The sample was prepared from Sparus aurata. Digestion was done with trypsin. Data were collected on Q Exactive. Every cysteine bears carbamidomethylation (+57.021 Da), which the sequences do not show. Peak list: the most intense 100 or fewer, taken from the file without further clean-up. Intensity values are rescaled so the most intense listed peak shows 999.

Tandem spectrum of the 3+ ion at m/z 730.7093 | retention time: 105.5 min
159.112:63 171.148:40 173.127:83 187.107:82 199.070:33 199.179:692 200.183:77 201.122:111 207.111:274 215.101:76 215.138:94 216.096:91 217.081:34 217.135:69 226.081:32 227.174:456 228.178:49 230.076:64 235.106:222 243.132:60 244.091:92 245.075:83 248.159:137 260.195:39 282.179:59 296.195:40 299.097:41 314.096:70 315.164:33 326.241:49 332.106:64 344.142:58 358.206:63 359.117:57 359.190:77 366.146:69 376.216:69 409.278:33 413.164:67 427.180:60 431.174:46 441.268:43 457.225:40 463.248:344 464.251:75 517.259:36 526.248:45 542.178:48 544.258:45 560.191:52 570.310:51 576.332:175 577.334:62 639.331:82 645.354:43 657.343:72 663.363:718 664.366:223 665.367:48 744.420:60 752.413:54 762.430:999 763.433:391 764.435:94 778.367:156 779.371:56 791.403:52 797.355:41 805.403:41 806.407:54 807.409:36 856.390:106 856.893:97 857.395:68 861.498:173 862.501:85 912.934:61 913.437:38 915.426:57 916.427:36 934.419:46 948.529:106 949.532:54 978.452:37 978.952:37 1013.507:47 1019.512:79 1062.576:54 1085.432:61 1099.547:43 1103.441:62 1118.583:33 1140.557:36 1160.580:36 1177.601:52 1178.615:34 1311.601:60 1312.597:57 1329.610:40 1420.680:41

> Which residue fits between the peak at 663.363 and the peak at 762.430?
A gap of 99.067 fits valine (V), residue mass 99.068.

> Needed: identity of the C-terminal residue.
K, that is, lysine.

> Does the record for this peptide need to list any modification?
The answer is no.

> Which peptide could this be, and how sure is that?
LIVDESINEDNSVVSLSQTK
Confidence: firm
Runners-up: none

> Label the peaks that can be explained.
y2 +TK = 248.159 | y3 +Q = 376.216 | y4 +S = 463.248 | y5 +L = 576.332 | y6 +S = 663.363 | y7 +V = 762.430 | y8 +V = 861.498 | y9 +S = 948.529 | y10 +N = 1062.576 | y11 +D = 1177.601 | y13 +NE = 1420.680 | b2 +LI = 227.174 | b3 +V = 326.241 | b4 +D = 441.268 | b5 +E = 570.310 | b6 +S = 657.343 | b9 +INE = 1013.507 | b12 +DNS = 1329.610 | y3-H2O = 358.206 | y3-NH3 = 359.190 | y6-H2O = 645.354 | y7-H2O = 744.420 | y11-NH3 = 1160.580 | b6-H2O = 639.331 | b7-H2O = 752.413 | b12-H2O = 1311.601 | a2 = 199.179 | internal SV-CO = 159.112 | internal SI-CO = 173.127 | internal SV = 187.107 | internal ES-H2O = 199.070 | internal SI = 201.122 | internal VD = 215.101 | internal SQ = 216.096 | internal ES = 217.081 | internal NE-H2O = 226.081 | internal DN = 230.076 | internal NE = 244.091 | internal DE = 245.075 | internal DES-H2O = 314.096 | internal SIN = 315.164 | internal DES = 332.106 | internal VDE = 344.142 | internal NED = 359.117 | internal VDES = 431.174 | internal IVDE = 457.225 | a2 isotope = 200.183 | b2 isotope = 228.178 | y4 isotope = 464.251 | y5 isotope = 577.334 | y6 isotope = 664.366 | y6 2nd isotope = 665.367 | y7 isotope = 763.433 | y7 2nd isotope = 764.435 | y8 isotope = 862.501 | y9 isotope = 949.532 | b12-H2O isotope = 1312.597